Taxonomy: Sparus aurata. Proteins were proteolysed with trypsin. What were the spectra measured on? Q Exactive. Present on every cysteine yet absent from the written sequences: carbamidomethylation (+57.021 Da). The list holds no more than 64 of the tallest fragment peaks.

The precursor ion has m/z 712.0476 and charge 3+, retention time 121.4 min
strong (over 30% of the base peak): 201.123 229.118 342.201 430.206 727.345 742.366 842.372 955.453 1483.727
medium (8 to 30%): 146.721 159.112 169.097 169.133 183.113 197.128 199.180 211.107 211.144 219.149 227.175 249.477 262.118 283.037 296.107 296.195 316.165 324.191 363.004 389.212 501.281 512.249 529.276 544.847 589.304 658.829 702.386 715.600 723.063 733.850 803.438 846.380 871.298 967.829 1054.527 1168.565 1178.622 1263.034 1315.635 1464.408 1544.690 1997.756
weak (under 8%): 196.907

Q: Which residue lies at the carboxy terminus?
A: It is lysine (K).

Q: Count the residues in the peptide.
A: The peptide is 21 residues long.

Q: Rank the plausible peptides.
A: EVILPVPAFNVIN[Deamidated]GGSHAGNK (firm)

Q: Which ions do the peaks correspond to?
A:
- 169.10: int PA
- 169.13: int PV-CO
- 197.13: int PV
- 199.18: int IL-CO
- 201.12: a2
- 211.11: b2-H2O
- 211.14: int LP
- 227.18: int IL
- 229.12: b2
- 262.12: int FN
- 316.17: int PAF
- 324.19: b3-H2O
- 342.20: b3
- 389.21: y4
- 430.21: int PAFN
- 529.28: int PAFNV
- 727.35: y8
- 733.85: y15-NH3²⁺
- 742.37: y15²⁺
- 842.37: y9
- 955.45: y10
- 1054.53: y11
- 1168.57: y12
- 1315.64: y13
- 1483.73: y15